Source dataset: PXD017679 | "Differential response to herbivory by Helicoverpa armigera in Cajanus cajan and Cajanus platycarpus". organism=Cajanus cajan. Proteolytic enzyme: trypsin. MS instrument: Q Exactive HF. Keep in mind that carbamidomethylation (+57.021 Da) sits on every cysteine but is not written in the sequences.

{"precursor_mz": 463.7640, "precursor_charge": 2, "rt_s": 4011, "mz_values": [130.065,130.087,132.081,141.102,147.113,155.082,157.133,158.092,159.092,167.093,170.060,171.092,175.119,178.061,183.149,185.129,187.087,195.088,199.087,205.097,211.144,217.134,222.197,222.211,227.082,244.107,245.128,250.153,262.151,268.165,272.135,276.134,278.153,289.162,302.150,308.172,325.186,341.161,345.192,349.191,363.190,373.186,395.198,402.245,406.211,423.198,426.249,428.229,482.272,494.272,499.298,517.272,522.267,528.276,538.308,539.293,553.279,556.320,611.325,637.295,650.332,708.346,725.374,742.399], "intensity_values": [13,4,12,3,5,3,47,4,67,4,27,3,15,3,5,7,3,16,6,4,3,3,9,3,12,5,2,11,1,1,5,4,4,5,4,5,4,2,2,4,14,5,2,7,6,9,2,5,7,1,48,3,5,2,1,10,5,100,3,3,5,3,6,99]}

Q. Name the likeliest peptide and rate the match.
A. AIWGPLNR - 99%

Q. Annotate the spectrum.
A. 155.082 is int. GP | 157.133 is a_2 | 158.092 is y_1-NH3 | 159.092 is imm(W) | 175.119 is y_1 | 183.149 is int. PL-CO | 185.129 is b_2 | 211.144 is int. PL | 244.107 is int. WG | 250.153 is y_4^2 | 268.165 is int. GPL | 272.135 is y_2-NH3 | 289.162 is y_2 | 325.186 is int. PLN | 341.161 is int. WGP | 363.190 is y_6-NH3^2 | 402.245 is y_3 | 428.229 is b_4 | 482.272 is y_4-NH3 | 499.298 is y_4 | 539.293 is y_5-NH3 | 556.320 is y_5 | 725.374 is y_6-NH3 | 742.399 is y_6
Probably co-isolated: GHIDVDTPFGAMK, 3+, precursor 463.23. Ions: 147.113 is y_1 | 195.088 is b_2 | 278.153 is y_2 | 308.172 is b_3 | 349.191 is y_3 | 406.211 is y_4 | 423.198 is b_4 | 522.267 is b_5 | 553.279 is y_5 | 637.295 is b_6 | 650.332 is y_6